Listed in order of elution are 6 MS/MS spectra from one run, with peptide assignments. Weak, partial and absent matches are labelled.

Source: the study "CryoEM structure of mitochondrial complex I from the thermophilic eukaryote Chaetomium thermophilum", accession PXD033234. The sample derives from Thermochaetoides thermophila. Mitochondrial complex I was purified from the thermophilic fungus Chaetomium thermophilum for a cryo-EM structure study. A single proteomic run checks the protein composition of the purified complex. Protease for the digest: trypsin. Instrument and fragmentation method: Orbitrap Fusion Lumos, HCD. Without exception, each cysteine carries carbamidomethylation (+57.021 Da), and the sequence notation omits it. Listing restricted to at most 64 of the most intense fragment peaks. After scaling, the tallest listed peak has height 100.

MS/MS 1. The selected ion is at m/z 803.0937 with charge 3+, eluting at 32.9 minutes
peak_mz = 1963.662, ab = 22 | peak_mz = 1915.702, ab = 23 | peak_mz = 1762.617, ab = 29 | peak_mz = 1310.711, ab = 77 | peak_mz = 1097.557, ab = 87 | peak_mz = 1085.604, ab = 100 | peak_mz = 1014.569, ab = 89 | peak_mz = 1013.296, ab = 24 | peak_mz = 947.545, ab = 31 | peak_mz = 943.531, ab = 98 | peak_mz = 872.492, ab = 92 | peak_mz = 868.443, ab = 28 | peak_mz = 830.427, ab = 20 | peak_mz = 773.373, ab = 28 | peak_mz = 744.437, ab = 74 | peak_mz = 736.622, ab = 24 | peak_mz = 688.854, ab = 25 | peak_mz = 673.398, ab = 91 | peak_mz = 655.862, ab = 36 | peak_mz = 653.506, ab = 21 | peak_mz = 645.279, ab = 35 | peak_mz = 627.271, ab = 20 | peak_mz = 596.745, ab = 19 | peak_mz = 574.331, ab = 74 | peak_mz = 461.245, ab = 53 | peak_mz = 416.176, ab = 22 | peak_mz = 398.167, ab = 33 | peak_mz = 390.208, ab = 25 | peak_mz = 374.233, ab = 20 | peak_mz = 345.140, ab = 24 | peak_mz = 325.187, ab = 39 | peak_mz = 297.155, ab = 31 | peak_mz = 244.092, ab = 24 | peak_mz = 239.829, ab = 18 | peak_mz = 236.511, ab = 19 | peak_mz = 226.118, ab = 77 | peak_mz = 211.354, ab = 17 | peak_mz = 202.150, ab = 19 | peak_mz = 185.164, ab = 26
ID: not identified
Precursor neutral mass: 2406.259 Da

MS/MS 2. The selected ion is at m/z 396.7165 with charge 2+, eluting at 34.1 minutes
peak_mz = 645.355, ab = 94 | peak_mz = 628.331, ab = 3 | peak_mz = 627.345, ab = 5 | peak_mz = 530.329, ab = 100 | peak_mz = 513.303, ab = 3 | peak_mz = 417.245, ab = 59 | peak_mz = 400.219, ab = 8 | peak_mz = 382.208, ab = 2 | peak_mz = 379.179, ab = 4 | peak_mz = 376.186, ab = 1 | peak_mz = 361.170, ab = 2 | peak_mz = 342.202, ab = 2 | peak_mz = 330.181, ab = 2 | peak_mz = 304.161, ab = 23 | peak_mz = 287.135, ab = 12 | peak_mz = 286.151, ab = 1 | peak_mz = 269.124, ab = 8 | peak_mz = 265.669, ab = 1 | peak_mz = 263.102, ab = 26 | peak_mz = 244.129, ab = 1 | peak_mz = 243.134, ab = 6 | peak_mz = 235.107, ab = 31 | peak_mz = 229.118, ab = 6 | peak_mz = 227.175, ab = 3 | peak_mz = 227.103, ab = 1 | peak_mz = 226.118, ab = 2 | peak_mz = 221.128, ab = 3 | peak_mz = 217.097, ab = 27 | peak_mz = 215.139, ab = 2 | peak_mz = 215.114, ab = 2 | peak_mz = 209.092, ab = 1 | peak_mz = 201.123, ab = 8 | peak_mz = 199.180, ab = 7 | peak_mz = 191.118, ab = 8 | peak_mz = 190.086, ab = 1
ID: unknown
Precursor neutral mass: 791.418 Da

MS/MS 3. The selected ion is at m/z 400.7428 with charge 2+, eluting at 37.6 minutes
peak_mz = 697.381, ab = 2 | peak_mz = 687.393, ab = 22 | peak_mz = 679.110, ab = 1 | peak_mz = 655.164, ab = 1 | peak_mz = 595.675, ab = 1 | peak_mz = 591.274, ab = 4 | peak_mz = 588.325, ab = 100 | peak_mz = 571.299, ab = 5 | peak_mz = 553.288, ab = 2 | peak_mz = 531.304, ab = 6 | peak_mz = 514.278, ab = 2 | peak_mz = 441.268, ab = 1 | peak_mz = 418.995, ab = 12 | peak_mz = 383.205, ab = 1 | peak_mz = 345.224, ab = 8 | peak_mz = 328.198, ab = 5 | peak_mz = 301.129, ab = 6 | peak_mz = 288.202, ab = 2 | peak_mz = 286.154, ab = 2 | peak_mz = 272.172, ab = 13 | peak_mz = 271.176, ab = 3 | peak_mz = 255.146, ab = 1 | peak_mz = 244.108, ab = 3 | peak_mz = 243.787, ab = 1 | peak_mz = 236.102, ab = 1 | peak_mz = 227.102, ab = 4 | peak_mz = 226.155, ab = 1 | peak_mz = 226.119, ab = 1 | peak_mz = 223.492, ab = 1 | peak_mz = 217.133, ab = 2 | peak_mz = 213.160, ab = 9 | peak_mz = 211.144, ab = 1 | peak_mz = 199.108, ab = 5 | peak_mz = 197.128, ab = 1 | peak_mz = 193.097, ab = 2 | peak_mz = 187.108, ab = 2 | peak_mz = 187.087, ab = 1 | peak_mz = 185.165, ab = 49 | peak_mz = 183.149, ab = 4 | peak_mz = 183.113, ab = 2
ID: LVGWGLR (confidence 0.95)
Modifications: none
Molecular formula: C38H61N11O8
Precursor mass error: +0.7 ppm
Intensity explained: 76%
Taxon: Chaetomium thermophilum
Precursor neutral mass: 799.471 Da
Assignments: 185.165 a2 | 213.160 b2 | 244.108 GW internal | 271.176 y2-NH3 | 286.154 y5-NH3 2+ | 288.202 y2 | 301.129 GWG internal | 328.198 y3-NH3 | 345.224 y3 | 514.278 y4-NH3 | 531.304 y4 | 571.299 y5-NH3 | 588.325 y5 | 687.393 y6

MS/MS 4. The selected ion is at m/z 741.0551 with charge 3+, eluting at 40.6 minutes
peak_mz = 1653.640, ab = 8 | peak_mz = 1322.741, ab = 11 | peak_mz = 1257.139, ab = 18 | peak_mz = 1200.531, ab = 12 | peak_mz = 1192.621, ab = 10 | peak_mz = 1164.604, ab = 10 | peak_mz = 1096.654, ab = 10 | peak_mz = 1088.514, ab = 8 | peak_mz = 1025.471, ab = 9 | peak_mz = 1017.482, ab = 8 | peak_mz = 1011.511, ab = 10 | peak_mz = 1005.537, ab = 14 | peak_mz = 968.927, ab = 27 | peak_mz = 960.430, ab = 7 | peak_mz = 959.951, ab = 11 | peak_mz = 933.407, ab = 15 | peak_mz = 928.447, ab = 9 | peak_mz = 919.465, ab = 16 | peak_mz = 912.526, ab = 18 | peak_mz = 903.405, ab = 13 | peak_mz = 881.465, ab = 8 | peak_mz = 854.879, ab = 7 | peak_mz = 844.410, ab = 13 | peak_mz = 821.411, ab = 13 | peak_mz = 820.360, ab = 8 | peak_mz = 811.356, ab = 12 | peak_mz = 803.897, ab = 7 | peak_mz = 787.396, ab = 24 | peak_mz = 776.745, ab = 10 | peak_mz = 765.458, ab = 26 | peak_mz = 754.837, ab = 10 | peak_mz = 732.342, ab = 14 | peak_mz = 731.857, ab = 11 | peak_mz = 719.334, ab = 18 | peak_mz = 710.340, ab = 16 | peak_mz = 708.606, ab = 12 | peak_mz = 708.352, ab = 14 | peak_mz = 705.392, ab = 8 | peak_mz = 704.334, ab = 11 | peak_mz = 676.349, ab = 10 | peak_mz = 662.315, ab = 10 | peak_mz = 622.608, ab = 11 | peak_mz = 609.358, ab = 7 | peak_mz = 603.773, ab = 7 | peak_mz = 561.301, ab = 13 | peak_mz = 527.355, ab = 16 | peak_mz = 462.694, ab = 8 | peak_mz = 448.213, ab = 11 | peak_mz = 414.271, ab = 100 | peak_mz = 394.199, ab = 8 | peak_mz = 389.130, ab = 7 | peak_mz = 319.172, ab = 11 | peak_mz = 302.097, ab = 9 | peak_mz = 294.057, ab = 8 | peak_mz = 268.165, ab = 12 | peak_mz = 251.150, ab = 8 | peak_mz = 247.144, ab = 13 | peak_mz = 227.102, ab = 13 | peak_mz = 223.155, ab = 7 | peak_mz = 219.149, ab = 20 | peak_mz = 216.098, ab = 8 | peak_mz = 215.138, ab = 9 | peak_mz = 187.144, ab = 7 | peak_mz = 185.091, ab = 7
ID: KAPSPLDSEYKAIAAQFDAAK (confidence 0.85)
Modifications: none
Molecular formula: C100H157N25O32
Precursor mass error: +0.4 ppm
Intensity explained: 9%
Taxon: Chaetomium thermophilum
Precursor neutral mass: 2220.143 Da
Assignments: 662.315 y6-NH3 | 821.411 y8 | 919.465 y17 2+ | 1005.537 y10 | 1011.511 y19 2+ | 1088.514 b10
Probable second peptide in the scan: MPCGGVGHGALYHSQSPEALFTHIPGLK (4+), giving 389.130 b3 | 414.271 y4 | 527.355 y5 | 765.458 y7 | 912.526 y8 | 1322.741 y12

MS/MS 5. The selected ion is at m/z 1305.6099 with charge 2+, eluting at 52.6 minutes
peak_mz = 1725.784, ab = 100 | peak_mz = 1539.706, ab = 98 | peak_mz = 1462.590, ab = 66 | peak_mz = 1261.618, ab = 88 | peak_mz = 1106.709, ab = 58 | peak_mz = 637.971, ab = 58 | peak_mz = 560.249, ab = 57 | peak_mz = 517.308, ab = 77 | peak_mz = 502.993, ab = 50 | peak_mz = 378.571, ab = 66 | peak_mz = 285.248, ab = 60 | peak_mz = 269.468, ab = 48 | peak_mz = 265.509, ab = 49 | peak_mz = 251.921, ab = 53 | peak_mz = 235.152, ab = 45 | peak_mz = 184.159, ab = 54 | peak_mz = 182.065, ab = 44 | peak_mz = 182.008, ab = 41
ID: AGEGEGWVVSVYDGELGSWDAITGR (confidence 0.60)
Precursor neutral mass: 2609.205 Da
Assignments: 517.308 y5 | 1261.618 y12 | 1539.706 y14 | 1725.784 y16

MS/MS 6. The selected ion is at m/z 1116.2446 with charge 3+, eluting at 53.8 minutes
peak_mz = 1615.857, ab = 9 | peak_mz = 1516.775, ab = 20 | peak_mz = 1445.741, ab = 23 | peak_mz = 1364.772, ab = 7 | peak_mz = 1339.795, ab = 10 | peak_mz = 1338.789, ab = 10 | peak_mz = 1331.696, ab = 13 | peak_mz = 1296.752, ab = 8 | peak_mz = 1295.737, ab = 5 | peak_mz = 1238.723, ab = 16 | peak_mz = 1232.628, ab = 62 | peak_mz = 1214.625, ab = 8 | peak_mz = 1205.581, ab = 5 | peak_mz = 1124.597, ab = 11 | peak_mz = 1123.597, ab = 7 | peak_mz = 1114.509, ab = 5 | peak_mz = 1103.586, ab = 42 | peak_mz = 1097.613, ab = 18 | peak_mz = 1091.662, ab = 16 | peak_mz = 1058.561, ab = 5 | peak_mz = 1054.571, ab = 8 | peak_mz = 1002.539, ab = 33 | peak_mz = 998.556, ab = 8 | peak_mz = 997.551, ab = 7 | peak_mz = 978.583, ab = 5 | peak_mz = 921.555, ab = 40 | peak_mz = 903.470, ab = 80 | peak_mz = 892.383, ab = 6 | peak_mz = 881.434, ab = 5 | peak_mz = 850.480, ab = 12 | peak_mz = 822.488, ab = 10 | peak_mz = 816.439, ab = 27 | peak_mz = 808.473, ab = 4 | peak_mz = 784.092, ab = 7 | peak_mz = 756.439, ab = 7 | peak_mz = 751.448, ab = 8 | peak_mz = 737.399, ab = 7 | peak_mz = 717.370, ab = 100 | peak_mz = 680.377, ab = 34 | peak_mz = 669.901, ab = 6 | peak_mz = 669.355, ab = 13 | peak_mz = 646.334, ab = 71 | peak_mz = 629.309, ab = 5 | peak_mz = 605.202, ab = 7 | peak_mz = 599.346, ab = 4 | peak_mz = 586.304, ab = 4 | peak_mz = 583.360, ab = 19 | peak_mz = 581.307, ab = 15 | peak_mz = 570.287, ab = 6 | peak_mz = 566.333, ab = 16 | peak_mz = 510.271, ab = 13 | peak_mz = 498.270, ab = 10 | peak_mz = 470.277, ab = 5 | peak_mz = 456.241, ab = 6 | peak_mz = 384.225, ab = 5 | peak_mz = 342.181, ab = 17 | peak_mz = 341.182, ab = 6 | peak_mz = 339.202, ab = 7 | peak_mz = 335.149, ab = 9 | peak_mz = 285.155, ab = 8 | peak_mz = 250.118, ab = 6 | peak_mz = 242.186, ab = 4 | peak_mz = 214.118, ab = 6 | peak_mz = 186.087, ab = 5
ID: no reliable match
Precursor neutral mass: 3345.712 Da